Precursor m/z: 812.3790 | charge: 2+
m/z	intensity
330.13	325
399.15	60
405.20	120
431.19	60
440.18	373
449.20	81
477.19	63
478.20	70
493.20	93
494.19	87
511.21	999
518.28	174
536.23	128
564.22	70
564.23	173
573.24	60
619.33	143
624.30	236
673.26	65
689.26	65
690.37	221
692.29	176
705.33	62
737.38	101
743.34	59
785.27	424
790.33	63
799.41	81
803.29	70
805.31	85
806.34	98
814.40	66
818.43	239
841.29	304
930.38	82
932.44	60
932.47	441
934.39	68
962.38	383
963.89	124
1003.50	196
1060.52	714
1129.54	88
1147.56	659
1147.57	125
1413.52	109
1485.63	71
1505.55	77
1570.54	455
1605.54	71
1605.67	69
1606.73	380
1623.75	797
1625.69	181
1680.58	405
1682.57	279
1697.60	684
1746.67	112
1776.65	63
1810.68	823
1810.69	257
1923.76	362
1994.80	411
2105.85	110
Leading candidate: VDDFSGANQATLEEK (0.99)
PTMs: none; Elemental formula: C68H106N18O28; Error: +0.6 ppm; Measured neutral mass: 1622.743 Da; Order not fixed by the main ion series: V1-D2, E13-K15
Marked peaks:
330.13	325	b3
399.15	60	?
405.20	120	y3
431.19	60	?
440.18	373	?
449.20	81	a4
477.19	63	b4
478.20	70	?
493.20	93	?
494.19	87	?
511.21	999	?
518.28	174	y4
536.23	128	a5
564.22	70	?
564.23	173	b5
573.24	60	?
619.33	143	y5
624.30	236	?
673.26	65	?
689.26	65	?
690.37	221	y6
692.29	176	b7
705.33	62	y13(2+)
737.38	101	?
743.34	59	?
785.27	424	?
790.33	63	?
799.41	81	?
803.29	70	?
805.31	85	?
806.34	98	b8
814.40	66	?
818.43	239	y7
841.29	304	?
930.38	82	?
932.44	60	?
932.47	441	y8
934.39	68	b9
962.38	383	?
963.89	124	?
1003.50	196	y9
1060.52	714	y10
1129.54	88	y11-H2O
1147.56	659	y11
1147.57	125	?
1413.52	109	?
1485.63	71	?
1505.55	77	?
1570.54	455	?
1605.54	71	?
1605.67	69	?
1606.73	380	?
1623.75	797	p
1625.69	181	?
1680.58	405	?
1682.57	279	?
1697.60	684	?
1746.67	112	?
1776.65	63	?
1810.68	823	?
1810.69	257	?
1923.76	362	?
1994.80	411	?
2105.85	110	?

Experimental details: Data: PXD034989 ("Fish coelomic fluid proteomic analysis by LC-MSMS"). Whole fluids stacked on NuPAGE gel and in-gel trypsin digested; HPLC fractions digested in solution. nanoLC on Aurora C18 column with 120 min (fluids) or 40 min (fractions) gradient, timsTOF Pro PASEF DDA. Peptides were generated by digestion with trypsin. Analysis was carried out on timsTOF Pro.